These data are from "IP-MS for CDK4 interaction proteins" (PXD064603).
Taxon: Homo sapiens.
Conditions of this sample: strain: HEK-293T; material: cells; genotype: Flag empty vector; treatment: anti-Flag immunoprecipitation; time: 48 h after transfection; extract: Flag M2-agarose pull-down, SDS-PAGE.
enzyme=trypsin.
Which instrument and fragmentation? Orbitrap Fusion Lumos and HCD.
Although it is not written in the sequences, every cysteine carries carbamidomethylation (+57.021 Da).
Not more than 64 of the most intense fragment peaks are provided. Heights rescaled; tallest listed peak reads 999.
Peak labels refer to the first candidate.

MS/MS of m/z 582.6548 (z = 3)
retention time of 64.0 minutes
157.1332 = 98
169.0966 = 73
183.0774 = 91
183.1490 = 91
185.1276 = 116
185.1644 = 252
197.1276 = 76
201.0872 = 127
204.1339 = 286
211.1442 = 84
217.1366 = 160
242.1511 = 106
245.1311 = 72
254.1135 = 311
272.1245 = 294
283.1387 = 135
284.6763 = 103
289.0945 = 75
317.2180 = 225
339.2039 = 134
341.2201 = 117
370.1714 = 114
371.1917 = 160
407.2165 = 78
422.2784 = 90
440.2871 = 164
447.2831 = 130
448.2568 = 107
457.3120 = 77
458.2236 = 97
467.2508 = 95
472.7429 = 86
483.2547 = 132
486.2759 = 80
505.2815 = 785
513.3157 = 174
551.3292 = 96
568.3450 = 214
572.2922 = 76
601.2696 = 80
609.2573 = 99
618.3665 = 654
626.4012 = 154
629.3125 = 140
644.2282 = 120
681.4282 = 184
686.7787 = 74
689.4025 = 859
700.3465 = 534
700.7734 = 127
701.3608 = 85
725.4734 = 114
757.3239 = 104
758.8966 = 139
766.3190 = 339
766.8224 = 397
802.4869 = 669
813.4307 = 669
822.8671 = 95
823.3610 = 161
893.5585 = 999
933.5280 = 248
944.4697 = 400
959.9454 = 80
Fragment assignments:
int(AL-CO): 157.1332
int(AL): 185.1276
a2: 185.1644
y2: 204.1339
int(LM-CO): 217.1366
int(IQ): 242.1511
int(LM): 245.1311
int(QC): 289.0945
y3: 317.2180
b3: 341.2201
y4: 448.2568
y5: 505.2815
y6: 618.3665
b6: 629.3125
y7: 689.4025
b7: 700.3465
y15-NH3++: 758.8966
y8: 802.4869
b8: 813.4307
y9: 933.5280
b9: 944.4697
Sequences that fit:
- VIQCGAALMLALGMIGK | very high, 99%
PTMs: only the fixed ones; Calculated mass: 1744.9402 Da; Precursor error: +1.4 ppm; Matched intensity: 50%; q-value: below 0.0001; From protein: Solute carrier family 23 member 2 (SLC23A2, Q9UGH3); Taxon: Homo sapiens; Order not fixed by the main ion series: V1-Q3, C4-A6, G16-K17